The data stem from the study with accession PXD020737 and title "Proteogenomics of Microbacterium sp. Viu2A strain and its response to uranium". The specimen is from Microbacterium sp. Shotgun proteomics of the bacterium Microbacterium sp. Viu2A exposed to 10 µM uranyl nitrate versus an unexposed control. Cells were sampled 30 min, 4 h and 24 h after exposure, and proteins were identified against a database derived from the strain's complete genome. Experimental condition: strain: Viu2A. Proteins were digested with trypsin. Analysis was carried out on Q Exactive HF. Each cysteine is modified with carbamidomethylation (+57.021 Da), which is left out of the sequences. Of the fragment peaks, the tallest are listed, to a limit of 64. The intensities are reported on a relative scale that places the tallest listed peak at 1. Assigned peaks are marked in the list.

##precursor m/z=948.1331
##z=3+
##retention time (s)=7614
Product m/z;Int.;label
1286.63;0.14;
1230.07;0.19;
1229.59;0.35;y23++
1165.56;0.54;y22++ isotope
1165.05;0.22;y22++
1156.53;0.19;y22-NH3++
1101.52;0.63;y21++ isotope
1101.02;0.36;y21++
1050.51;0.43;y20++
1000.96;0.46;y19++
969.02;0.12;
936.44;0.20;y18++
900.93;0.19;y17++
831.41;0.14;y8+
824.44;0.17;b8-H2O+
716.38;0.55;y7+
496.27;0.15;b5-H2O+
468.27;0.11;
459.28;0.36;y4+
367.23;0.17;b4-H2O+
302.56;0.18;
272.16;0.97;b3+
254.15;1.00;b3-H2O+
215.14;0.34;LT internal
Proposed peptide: GLTLEQTVEAVQQGIEEGEDAADRAGR
ID confidence: fairly high
Modifications: none
Precursor mass error: +1.2 ppm